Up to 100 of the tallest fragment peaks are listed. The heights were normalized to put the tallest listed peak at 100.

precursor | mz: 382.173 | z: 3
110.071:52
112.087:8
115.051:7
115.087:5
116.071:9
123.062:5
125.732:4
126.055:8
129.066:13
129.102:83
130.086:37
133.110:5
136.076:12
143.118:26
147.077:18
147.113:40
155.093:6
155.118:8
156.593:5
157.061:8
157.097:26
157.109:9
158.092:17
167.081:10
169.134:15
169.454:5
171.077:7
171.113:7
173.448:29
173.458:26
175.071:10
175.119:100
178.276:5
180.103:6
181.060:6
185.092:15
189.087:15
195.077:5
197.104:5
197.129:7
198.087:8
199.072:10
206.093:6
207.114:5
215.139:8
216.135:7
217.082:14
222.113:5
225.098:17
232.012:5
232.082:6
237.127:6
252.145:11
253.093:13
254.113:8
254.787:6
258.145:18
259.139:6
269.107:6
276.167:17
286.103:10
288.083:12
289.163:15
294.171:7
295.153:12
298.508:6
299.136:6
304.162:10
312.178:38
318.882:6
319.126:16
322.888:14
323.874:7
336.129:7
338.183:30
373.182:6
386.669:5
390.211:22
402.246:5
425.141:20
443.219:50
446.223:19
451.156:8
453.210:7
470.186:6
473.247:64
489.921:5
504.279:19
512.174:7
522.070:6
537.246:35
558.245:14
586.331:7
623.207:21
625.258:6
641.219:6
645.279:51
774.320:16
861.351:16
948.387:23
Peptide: VPSSESDMHR, probability 99%
Chemical formula: C45H73N15O18S; Theoretical neutral mass: 1143.4979 Da; Source protein: Putative L-ribulose-5-phosphate 4-epimerase (fucA, D5RDA7); Location: 73-82; Protein's organism: Fusobacterium nucleatum; Observed mass: 1143.497 Da
Assigned peaks: {"110.07": "imm. H", "112.09": "imm. R-NH3", "156.59": "y2^2", "157.11": "y1-H2O", "158.09": "y1-NH3", "169.13": "a2", "175.12": "y1", "197.13": "b2", "222.11": "y3^2", "295.15": "y2-NH3", "312.18": "y2", "443.22": "y3", "558.25": "y4", "645.28": "y5", "774.32": "y6", "861.35": "y7", "948.39": "y8"}

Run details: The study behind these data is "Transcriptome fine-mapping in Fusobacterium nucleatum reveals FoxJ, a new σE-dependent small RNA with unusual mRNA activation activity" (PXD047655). The material is from Fusobacterium nucleatum subsp. nucleatum ATCC 23726. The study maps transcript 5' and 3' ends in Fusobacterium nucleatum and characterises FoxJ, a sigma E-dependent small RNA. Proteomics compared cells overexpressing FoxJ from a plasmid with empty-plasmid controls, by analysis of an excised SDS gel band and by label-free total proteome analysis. Recorded for this sample: strain: ATCC 23726; material: cells; genome: NZ_CP028109.1. The proteins had been digested by trypsin. Setup: Orbitrap Fusion, HCD.